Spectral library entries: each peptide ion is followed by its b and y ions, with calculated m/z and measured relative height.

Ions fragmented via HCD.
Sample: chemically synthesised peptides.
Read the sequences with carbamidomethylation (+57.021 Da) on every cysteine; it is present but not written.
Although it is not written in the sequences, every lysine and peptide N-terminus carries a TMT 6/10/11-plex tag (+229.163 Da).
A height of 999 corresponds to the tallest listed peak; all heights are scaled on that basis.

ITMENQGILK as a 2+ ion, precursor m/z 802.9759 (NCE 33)
343.254 749 b(1)
376.276 999 y(1)
444.302 420 b(2)
489.360 799 y(2)
575.342 210 b(3)
602.444 110 y(3)
659.465 370 y(4)
704.385 310 b(4)
787.524 130 y(5)
818.428 170 b(5)
901.567 190 y(6)
946.487 150 b(6)
1003.508 200 b(7)
1030.609 130 y(7)
1116.592 240 b(8)
1161.650 100 y(8)
1229.676 120 b(9)
1262.698 260 y(9)

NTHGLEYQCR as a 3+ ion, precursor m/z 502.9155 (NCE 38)
175.119 270 y(1)
291.664 500 b(3)++
320.174 999 b(4)++
335.150 80 y(2)
344.213 120 b(1)
376.716 120 b(5)++
441.238 190 b(6)++
445.261 450 b(2)
463.208 150 y(3)
522.769 30 b(7)++
582.320 80 b(3)
626.271 360 y(4)
639.341 130 b(4)
752.425 40 b(5)
755.314 440 y(5)
868.398 150 y(6)
925.420 330 y(7)

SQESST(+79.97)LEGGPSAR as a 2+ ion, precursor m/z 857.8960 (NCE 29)
175.119 250 y(1)
317.202 190 b(1)
430.241 220 y(4)
445.261 190 b(2)
487.262 260 y(5)
544.284 949 y(6)
574.303 320 b(3)
661.335 140 b(4)
673.326 300 y(7)
748.367 120 b(5)
786.410 999 y(8)
929.381 90 b(6)
1141.489 110 y(11)
1171.508 410 b(8)
1285.551 80 b(10)

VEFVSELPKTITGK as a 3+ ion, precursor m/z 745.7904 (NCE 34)
329.239 285 b(1)
376.276 71 y(1)
433.297 143 y(2)
458.281 250 b(2)
534.345 250 y(3)
601.897 999 y(7)++
605.350 178 b(3)
647.429 178 y(4)
658.439 392 y(8)++
704.418 214 b(4)
722.961 107 y(9)++
744.447 285 b(9)++
748.477 214 y(5)
766.477 357 y(10)++
791.450 71 b(5)
794.971 178 b(10)++
816.011 178 y(11)++
851.513 143 b(11)++
889.545 178 y(12)++
902.037 71 b(12)++
920.493 214 b(6)
954.066 285 y(13)++
1033.577 214 b(7)
1202.787 107 y(7)

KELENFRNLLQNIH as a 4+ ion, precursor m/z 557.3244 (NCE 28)
156.077 959 y(1)
269.161 50 y(2)
294.218 20 b(1)++
358.739 30 b(2)++
383.204 20 y(3)
415.281 10 b(3)++
459.275 30 b(7)+++
479.802 40 b(4)++
497.289 20 b(8)+++
511.262 10 y(4)
534.984 70 b(9)+++
536.824 20 b(5)++
572.678 130 b(10)+++
610.358 20 b(6)++
615.365 250 b(11)+++
624.346 20 y(5)
653.379 999 b(12)+++
691.074 519 b(13)+++
737.430 20 y(6)
858.514 10 b(10)++
922.543 30 b(11)++
979.565 160 b(12)++

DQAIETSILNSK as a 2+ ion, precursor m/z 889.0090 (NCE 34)
345.197 799 b(1)
376.276 999 y(1)
463.308 350 y(2)
473.256 400 b(2)
544.293 599 b(3)
577.351 400 y(3)
657.377 500 b(4)
690.435 350 y(4)
786.419 350 b(5)
803.519 100 y(5)
887.467 150 b(6)
890.551 200 y(6)
974.499 150 b(7)
991.599 250 y(7)
1087.583 150 b(8)
1120.641 350 y(8)
1200.667 150 b(9)
1233.725 100 y(9)
1304.762 150 y(10)
1314.710 50 b(10)
1432.821 50 y(11)

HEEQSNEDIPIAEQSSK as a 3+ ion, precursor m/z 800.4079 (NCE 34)
376.276 130 y(1)
377.190 140 b(4)++
463.308 310 y(2)
477.728 80 b(6)++
496.272 90 b(2)
542.249 100 b(7)++
544.811 280 y(8)++
550.340 470 y(3)
599.762 999 b(8)++
625.314 180 b(3)
656.304 100 b(9)++
678.398 330 y(4)
753.373 150 b(4)
807.441 330 y(5)
878.478 490 y(6)
991.562 130 y(7)
1088.615 659 y(8)
1198.517 669 b(8)
1311.601 380 b(9)